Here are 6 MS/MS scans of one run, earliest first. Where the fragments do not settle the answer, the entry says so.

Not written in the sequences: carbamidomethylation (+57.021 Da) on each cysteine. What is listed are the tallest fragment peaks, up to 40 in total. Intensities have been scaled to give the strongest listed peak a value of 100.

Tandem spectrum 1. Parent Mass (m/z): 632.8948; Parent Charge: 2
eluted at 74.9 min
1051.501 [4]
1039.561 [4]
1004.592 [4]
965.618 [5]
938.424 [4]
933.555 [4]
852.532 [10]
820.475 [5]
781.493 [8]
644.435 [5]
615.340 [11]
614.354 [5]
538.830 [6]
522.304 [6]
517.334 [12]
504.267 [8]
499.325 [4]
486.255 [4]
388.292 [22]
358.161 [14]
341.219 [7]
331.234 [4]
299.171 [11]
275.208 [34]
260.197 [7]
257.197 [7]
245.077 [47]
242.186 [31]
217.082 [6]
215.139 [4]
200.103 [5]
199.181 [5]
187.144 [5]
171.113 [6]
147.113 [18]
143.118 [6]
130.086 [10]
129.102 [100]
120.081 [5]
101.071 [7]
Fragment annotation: 147.113 (y1), 260.197 (y2), 331.234 (y3), 644.435 (y6), 781.493 (y7), 852.532 (y8), 965.618 (y9), 171.113 (b2), 299.171 (b3), 820.475 (b8), 933.555 (b9), 1004.592 (b10), 129.102 (y1-H2O), 130.086 (y1-NH3), 242.186 (y2-H2O), 538.830 (y10-NH3++), 143.118 (a2), 101.071 (Q immonium)
Sequence: VAQLAHSLIALK picked at isotope +1 [confident]

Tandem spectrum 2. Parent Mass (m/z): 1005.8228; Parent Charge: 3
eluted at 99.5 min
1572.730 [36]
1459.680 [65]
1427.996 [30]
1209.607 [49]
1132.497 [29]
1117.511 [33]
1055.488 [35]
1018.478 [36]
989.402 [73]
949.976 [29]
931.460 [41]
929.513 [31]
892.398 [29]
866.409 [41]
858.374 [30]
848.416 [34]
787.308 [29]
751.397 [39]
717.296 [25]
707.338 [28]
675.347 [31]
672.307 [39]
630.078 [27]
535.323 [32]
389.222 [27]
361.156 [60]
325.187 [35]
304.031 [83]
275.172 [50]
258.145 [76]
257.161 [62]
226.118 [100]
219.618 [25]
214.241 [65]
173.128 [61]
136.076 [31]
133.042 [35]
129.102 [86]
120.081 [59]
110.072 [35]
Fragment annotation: 275.172 (y2), 535.323 (y4), 751.397 (y6), 866.409 (y7), 1209.607 (y10), 1459.680 (y12), 361.156 (b3), 787.308 (b7), 858.374 (b8), 989.402 (b9), 1117.511 (b10), 129.102 (y1-H2O), 257.161 (y2-H2O), 258.145 (y2-NH3), 848.416 (y7-H2O), 173.128 (a2), 226.118 (int(PQ)), 325.187 (int(PQV)), 389.222 (int(FIQ)), 110.072 (H immonium), 120.081 (F immonium), 133.042 (C(cam) immonium), 136.076 (Y immonium)
Sequence: SICM(ox)HAAAMKPQVLSYTELDSEFIQK picked at isotope +2 [likely]; else SICMHAAAM(ox)KPQVLSYTELDSEFIQK picked at isotope +2 [unlikely]; else SICM(ox)HAAAMKPQ(deam)VLSYTELDSEFIQK picked at isotope +1 [unlikely]

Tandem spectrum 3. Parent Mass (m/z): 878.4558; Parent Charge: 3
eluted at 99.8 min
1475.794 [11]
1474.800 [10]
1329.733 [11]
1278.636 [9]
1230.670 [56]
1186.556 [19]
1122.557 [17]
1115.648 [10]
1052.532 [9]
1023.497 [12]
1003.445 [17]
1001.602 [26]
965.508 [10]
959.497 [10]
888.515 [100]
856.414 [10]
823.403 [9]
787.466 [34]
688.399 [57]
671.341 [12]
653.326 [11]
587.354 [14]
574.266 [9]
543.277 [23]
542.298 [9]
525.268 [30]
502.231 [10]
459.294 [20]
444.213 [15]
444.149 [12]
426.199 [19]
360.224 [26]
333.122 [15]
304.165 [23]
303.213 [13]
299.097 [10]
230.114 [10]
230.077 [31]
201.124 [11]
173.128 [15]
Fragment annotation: 360.224 (y3), 459.294 (y4), 587.354 (y5), 688.399 (y6), 787.466 (y7), 888.515 (y8), 1001.602 (y9), 1115.648 (y10), 1230.670 (y11), 1329.733 (y12), 444.213 (b5), 543.277 (b6), 671.341 (b7), 856.414 (b9), 1003.445 (b10), 426.199 (b5-H2O), 525.268 (b6-H2O), 653.326 (b7-H2O), 1052.532 (b11-CH4SO), 1186.556 (b12-NH3), 173.128 (int(IS-CO)), 201.124 (int(IS)), 230.077 (int(N(deam)N)), 230.114 (int(TQ)), 333.122 (int(GQM(ox)))
Sequence: ADLGSVQGQM(ox)ISTVN(deam)NITVTQVNVK [probable]; else ADLGSVQGQM(ox)ISTVNN(deam)ITVTQVNVK [unlikely]
Same sequence; the site is what is uncertain.

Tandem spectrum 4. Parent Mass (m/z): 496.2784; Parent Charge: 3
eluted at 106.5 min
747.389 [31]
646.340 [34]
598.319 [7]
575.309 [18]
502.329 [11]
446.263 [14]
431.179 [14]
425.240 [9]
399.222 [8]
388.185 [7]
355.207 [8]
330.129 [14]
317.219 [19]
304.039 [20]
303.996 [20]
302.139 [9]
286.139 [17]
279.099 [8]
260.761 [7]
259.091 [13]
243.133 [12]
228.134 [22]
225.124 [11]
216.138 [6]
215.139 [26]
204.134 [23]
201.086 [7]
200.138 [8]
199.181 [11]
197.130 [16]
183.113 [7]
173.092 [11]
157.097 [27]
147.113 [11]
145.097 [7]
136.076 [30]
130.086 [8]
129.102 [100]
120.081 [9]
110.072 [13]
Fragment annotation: 147.113 (y1), 204.134 (y2), 317.219 (y3), 446.263 (y4), 575.309 (y5), 646.340 (y6), 747.389 (y7), 157.097 (b2), 286.139 (b3), 399.222 (b4), 130.086 (y1-NH3), 129.102 (a2), 145.097 (int(TA-CO)), 173.092 (int(TA)), 197.130 (int(IT-H2O)), 200.138 (int(IN-CO)), 201.086 (int(AE)), 215.139 (int(IT)), 225.124 (int(EI-H2O)), 228.134 (int(IN)), 243.133 (int(EI)), 259.091 (int(EE)), 330.129 (int(AEE)), 431.179 (int(TAEE))
Sequence: GVEIINITAEEIGK picked at isotope +1 [confident]

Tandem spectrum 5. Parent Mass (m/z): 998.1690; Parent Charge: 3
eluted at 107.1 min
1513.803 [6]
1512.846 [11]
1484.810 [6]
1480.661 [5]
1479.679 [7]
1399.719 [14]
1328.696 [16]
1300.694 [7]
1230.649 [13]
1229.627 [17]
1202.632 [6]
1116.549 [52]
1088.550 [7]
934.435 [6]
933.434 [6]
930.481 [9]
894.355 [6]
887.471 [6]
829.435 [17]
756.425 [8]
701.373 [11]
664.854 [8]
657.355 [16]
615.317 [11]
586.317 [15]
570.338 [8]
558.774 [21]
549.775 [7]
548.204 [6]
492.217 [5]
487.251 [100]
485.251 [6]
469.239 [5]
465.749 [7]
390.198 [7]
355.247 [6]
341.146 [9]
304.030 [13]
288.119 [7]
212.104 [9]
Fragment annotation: 390.198 (y3), 487.251 (y4), 586.317 (y5), 657.355 (y6), 756.425 (y7), 887.471 (y8), 1479.679 (y13), 355.247 (b3), 570.338 (b6), 701.373 (b7), 829.435 (b8), 930.481 (b9), 465.749 (b9++), 1116.549 (b11), 558.774 (b11++), 1229.627 (b12), 615.317 (b12++), 1328.696 (b13), 664.854 (b13++), 1399.719 (b14), 469.239 (y4-H2O), 485.251 (b10-H2O++), 549.775 (b11-H2O++), 1088.550 (a11), 1300.694 (a13), 212.104 (int(PN)), 288.119 (int(TGE)), 341.146 (int(PNE))
Sequence: RVVSGAMQTGEIVAINDEYAMVAVPNEK picked at isotope +1 [probable]

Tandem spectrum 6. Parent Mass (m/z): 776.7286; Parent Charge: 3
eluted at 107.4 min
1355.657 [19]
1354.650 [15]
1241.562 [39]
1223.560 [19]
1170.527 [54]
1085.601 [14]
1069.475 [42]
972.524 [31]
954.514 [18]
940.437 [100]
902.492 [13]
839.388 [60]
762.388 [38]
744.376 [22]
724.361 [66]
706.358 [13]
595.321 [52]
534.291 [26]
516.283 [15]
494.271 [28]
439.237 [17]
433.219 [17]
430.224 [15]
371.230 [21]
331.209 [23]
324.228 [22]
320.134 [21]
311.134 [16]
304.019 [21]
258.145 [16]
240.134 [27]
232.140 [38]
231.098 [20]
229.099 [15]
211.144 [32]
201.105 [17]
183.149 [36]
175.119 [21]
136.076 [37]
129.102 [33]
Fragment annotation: 175.119 (y1), 232.140 (y2), 331.209 (y3), 494.271 (y4), 595.321 (y5), 724.361 (y6), 839.388 (y7), 940.437 (y8), 1069.475 (y9), 1170.527 (y10), 1241.562 (y11), 1354.650 (y12), 258.145 (b2), 371.230 (b3), 534.291 (b4), 762.388 (b6), 430.224 (b7++), 972.524 (b8), 1085.601 (b9), 706.358 (y6-H2O), 1223.560 (y11-H2O), 240.134 (b2-H2O), 516.283 (b4-H2O), 744.376 (b6-H2O), 954.514 (b8-H2O), 183.149 (int(PI-CO)), 201.105 (int(PM-CO)), 211.144 (int(PI)), 229.099 (int(PM)), 231.098 (int(TE)), 324.228 (int(PIL)), 439.237 (int(PMPI)), 136.076 (Y immonium), 1355.657 (y12 M+1)
Sequence: EKLYPMPILATETDETYVGR picked at isotope +2 [confident]

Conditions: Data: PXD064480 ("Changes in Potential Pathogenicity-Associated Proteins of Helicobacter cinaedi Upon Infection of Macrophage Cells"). The sample originates from Helicobacter cinaedi CCUG 18818 = ATCC BAA-847. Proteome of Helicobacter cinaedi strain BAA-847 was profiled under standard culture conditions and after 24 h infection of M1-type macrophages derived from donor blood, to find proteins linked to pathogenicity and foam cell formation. Conditions of this sample: strain: ATCC BAA-847. The enzyme used for digestion was trypsin. The experiment used Q Exactive HF as its mass spectrometer.